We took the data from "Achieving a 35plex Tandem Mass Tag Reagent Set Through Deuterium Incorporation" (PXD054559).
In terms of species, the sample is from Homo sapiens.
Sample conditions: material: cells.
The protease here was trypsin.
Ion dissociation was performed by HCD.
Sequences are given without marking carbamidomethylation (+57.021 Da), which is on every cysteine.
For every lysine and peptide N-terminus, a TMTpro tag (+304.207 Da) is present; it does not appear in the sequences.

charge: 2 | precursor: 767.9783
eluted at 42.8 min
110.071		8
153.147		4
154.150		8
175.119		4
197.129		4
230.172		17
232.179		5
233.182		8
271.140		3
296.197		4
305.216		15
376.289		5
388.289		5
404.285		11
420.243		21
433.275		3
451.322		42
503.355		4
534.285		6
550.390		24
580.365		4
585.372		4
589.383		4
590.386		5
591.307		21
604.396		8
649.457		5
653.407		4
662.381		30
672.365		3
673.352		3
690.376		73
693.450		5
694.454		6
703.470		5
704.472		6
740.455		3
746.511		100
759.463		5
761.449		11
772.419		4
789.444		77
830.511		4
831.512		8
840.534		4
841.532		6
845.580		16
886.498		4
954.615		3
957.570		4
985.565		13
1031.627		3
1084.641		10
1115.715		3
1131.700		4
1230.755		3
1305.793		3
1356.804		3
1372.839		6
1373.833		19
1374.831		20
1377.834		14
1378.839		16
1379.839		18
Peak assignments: int. VP (197.129); int. NGV (271.140); int. VVP (296.197); intact tag (305.216); b1 (420.243); y1 (451.322); b2 (534.285); y2 (550.390); b3 (591.307); y3 (649.457); a4 (662.381); b4-H2O (672.365); b4-NH3 (673.352); b4 (690.376); y4 (746.511); p-NH3++ (759.463); a5 (761.449); b5-NH3 (772.419); b5 (789.444); y5 (845.580); b6 (886.498); a7 (957.570); b7 (985.565); b8 (1084.641); y8 (1115.715)
Ranking:
- DNGVVPVVK, 0.99
Molecular formula: C57[13C]14H121N13[15N]4O19 | Monoisotopic mass: 1533.9376 Da | Error: +2.9 ppm | Source protein: Leucine--tRNA ligase, cytoplasmic (LARS1, Q9P2J5) | Taxon: Homo sapiens | Order not fixed by the main ion series: none